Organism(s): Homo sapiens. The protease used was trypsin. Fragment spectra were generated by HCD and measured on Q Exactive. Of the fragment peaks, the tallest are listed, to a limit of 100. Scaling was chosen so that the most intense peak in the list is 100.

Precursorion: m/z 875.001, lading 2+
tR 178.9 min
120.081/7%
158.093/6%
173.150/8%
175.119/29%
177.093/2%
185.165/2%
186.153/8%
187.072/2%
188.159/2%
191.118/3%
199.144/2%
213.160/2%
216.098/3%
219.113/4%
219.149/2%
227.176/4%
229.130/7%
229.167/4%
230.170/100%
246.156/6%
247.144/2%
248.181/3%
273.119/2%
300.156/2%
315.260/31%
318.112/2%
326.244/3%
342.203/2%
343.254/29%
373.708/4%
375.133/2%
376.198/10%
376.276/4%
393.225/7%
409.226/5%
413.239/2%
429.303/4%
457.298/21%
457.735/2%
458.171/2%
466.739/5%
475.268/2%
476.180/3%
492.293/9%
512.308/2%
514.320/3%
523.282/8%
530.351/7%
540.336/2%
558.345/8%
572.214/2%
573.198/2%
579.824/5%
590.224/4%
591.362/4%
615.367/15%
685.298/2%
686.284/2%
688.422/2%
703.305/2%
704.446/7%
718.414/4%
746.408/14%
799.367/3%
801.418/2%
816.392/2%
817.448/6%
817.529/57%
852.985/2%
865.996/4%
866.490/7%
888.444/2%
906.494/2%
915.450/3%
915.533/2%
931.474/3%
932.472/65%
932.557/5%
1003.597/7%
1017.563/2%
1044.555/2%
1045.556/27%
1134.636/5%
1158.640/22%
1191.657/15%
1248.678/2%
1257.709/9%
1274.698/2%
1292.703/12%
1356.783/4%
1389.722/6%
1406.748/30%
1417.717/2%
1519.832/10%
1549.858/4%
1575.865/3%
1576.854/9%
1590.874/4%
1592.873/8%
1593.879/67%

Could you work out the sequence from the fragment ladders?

The precursor ion (m/z 875.001, charge 2+) has a neutral mass of 1747.987 Da.

y ions, from the C-terminus, starting at water plus a proton (19.018):
y1 175.119: +156.101 = R
y2 246.156: +71.037 = A
y3 393.225: +147.069 = F
y4 492.293: +99.068 = V
y5 591.362: +99.069 = V
y6 704.446: +113.084 = L/I
y7 817.529: +113.083 = L/I
y8 932.557: +115.028 = D
y9 1003.597: +71.040 = A
y10 1134.636: +131.039 = M
y11 1191.657: +57.021 = G
y12 1292.703: +101.046 = T
y13 1406.748: +114.045 = N
Last y ion to whole peptide (MH+): 342.25 = L/I with the terminal +229.16

With a proton (1.007) as the starting point, the b ladder from the N-terminus reads:
b1 343.254: +342.247 = L/I with the terminal +229.16
b2 457.298: +114.044 = N
b3 558.345: +101.047 = T
b4 615.367: +57.022 = G
b5 746.408: +131.041 = M
b6 817.448: +71.040 = A
b7 932.472: +115.024 = D
b8 1045.556: +113.084 = L/I
b9 1158.640: +113.084 = L/I
b10 1257.709: +99.069 = V
b11 1356.783: +99.074 = V
What remains between the final b ion and the whole peptide (MH+, less water)? 374.20 = an unresolved gap

The matching peptide is [+229.1629]-INTGMADILVVFAR; 1747.986 Da is its calculated mass. The masses do not tell L from I, so that choice is not read from the ladders.

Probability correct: 0.99
Fragment ions: 175.119: y1, 246.156: y2, 393.225: y3, 492.293: y4, 591.362: y5, 704.446: y6, 817.529: y7, 932.557: y8, 1003.597: y9, 1134.636: y10, 1191.657: y11, 1292.703: y12, 1406.748: y13, 343.254: b1, 457.298: b2, 558.345: b3, 615.367: b4, 746.408: b5, 817.448: b6, 932.472: b7, 1045.556: b8, 1158.640: b9, 1257.709: b10, 1356.783: b11, 158.093: y1-NH3, 229.130: y2-NH3, 376.198: y3-NH3, 475.268: y4-NH3, 915.533: y8-NH3, 1274.698: y12-H2O, 1389.722: y13-NH3, 540.336: b3-H2O, 915.450: b7-NH3, 315.260: a1, 429.303: a2, 530.351: a3, 718.414: a5, 1017.563: a8, 865.996: precursor-H2O^2, 866.490: precursor-NH3^2, 185.165: internal LV-CO, 187.072: internal AD, 191.118: internal FA-CO, 199.144: internal VV, 213.160: internal LV, 216.098: internal NT, 219.113: internal FA, 219.149: internal VF-CO, 227.176: internal IL, 247.144: internal VF, 273.119: internal NTG, 300.156: internal ADI, 318.112: internal MAD, 326.244: internal ILV, 342.203: internal DIL, 375.133: internal GMAD, 413.239: internal ADIL, 120.081: immonium F, 230.170: intact tag